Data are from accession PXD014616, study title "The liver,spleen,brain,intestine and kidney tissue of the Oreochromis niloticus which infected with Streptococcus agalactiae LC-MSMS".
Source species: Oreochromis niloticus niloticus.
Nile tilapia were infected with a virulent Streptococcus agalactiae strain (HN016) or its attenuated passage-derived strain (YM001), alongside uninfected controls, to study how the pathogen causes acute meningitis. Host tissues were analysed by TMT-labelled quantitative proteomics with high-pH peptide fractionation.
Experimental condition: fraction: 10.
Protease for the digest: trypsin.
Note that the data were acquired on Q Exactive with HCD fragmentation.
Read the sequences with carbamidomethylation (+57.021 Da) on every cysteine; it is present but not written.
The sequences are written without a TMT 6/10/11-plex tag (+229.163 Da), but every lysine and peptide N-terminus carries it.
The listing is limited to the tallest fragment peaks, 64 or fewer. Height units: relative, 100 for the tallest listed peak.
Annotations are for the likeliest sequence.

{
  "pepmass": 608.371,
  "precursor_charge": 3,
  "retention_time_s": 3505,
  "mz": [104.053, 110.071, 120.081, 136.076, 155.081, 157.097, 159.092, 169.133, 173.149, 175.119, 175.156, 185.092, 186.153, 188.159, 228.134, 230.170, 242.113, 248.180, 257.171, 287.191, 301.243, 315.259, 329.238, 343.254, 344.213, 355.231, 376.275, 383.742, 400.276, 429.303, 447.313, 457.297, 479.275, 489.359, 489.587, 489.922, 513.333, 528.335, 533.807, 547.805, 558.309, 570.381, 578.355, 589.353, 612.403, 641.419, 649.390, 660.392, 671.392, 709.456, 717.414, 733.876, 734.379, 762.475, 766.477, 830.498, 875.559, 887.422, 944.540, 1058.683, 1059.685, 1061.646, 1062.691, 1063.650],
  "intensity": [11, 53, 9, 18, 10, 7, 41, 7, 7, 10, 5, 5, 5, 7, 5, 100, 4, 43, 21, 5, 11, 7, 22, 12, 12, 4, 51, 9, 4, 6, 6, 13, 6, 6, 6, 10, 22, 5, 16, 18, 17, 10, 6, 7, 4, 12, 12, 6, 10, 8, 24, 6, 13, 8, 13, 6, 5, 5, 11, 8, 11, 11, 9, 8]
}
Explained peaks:
  376.275 y1
  513.333 y2
  257.171 y2^2
  612.403 y3
  709.456 y4
  355.231 y4^2
  766.477 y5
  383.742 y5^2
  329.238 b1
  589.353 b3
  660.392 b4
  717.414 b5
  830.498 b6
  944.540 b7
  301.243 a1
  110.071 immonium H
  136.076 immonium Y
  230.170 whole tag
Assignment: VPYAGINIGPVHK (prob. 0.99)